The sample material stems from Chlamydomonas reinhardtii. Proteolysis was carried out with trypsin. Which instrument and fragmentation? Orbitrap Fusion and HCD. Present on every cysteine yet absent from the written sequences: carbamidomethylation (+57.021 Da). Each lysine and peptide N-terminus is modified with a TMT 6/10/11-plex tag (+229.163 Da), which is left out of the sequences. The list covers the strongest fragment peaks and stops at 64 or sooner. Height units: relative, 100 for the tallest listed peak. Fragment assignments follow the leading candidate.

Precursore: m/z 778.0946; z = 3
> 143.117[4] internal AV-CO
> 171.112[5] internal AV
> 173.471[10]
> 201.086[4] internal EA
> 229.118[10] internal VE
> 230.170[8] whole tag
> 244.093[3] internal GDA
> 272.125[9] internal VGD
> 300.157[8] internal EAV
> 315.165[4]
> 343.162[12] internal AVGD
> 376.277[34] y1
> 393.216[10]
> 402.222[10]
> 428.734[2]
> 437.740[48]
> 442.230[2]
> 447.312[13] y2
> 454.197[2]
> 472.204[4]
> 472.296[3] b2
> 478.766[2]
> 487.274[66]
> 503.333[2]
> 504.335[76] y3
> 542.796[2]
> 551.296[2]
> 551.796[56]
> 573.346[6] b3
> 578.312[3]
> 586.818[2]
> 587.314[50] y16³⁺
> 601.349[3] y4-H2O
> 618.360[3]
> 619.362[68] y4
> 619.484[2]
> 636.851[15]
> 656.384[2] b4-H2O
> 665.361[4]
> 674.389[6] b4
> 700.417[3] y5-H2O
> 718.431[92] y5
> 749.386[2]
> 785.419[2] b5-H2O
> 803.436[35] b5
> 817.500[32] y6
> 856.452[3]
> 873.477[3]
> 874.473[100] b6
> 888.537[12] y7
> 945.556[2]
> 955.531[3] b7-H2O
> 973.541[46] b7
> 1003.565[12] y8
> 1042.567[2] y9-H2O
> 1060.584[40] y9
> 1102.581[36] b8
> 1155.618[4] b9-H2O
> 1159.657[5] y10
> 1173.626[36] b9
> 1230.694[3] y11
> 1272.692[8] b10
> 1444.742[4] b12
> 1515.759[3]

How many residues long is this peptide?
19 amino acid residues.

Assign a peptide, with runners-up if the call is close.
ELTTEAVEAVGDAVVDGAK
Certainty: 99%
Competing matches: nothing close